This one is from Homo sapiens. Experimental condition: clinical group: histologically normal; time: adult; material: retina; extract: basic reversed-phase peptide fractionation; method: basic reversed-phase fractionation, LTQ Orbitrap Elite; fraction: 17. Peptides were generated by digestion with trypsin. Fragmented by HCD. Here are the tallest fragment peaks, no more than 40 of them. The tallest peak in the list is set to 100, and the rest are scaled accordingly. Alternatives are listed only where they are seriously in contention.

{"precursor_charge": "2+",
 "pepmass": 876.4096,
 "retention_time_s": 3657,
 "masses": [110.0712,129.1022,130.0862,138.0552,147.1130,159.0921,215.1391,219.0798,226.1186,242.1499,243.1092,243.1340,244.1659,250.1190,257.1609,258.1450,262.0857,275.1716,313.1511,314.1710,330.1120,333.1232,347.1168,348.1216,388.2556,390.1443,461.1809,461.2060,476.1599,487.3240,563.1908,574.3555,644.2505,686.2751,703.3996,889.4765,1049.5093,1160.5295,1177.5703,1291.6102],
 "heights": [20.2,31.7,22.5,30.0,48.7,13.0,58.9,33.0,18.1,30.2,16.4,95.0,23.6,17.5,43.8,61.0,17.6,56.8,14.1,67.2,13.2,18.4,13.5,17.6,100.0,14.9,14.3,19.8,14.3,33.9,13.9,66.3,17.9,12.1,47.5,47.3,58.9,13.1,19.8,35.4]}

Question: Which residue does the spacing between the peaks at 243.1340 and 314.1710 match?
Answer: Observed 71.0370, residue mass 71.0371, matched to alanine (A).

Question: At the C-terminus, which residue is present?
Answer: K = lysine.

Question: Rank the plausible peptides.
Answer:
- LEAM(+15.99)NQC(+57.02)WESVLQK 0.99

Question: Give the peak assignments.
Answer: y1-H2O at 129.1022, y1-NH3 at 130.0862, y1 at 147.1130, imm. W at 159.0921, a2 at 215.1391, internal AM(+15.99) at 219.0798, internal LQ at 242.1499, internal NQ at 243.1092, b2 at 243.1340, y2-H2O at 257.1609, y2-NH3 at 258.1450, internal M(+15.99)N at 262.0857, y2 at 275.1716, b3 at 314.1710, internal EAM(+15.99)-H2O at 330.1120, internal AM(+15.99)N at 333.1232, internal C(+57.02)W at 347.1168, internal EAM(+15.99) at 348.1216, y3 at 388.2556, internal M(+15.99)NQ at 390.1443, internal AM(+15.99)NQ at 461.1809, b4 at 461.2060, internal C(+57.02)WE at 476.1599, y4 at 487.3240, internal C(+57.02)WES at 563.1908, y5 at 574.3555, b6-NH3 at 686.2751, y6 at 703.3996, y7 at 889.4765, y8 at 1049.5093, y9 at 1177.5703, y10 at 1291.6102

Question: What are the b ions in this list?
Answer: b2, b3 and b4.